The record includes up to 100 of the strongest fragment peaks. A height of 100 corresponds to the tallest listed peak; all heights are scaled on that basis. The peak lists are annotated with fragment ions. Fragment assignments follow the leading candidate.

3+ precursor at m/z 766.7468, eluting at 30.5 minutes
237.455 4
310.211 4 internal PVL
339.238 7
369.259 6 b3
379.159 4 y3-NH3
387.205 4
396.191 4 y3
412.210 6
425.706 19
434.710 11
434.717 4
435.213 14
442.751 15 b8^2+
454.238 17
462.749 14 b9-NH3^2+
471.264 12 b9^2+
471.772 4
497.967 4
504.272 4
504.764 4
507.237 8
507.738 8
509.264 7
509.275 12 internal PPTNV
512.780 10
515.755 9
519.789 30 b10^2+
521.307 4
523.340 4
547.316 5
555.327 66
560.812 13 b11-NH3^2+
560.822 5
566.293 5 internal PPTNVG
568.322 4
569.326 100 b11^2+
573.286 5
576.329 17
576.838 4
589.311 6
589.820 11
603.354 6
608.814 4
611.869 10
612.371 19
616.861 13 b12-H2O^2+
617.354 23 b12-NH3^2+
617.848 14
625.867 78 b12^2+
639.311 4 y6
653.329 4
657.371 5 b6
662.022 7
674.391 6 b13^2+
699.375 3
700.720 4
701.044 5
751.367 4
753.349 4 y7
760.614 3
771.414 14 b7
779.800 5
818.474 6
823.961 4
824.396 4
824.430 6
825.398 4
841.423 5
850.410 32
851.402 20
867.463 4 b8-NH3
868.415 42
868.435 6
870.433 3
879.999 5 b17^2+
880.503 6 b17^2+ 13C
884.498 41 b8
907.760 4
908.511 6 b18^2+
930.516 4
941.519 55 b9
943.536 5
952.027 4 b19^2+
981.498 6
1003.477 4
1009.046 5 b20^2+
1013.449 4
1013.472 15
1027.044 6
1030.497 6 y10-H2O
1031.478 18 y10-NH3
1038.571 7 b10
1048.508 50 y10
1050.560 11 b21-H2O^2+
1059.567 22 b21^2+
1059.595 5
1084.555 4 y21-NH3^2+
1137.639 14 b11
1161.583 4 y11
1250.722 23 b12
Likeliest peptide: LVRSSNNLGPVLPPTNVGSNTY-[Amidated] (prob. 98%)
Modified residues: amidation on the C-terminus
Formula: C100H164N30O32
Bond coverage: 16 of 21
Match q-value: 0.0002
Protein match: Islet amyloid polypeptide (Iapp, P12968)
Order not fixed by the main ion series: L1-R3, S4-N6, P14-T15

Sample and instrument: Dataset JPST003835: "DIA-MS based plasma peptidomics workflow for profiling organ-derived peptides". Organism: Mus musculus. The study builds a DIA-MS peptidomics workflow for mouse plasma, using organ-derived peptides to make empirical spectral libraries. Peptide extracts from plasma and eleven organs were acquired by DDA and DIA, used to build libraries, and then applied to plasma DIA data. The sample: material: pancreas; extract: endogenous peptide extract. The samples were not digested with a protease. Source instrument: timsTOF HT.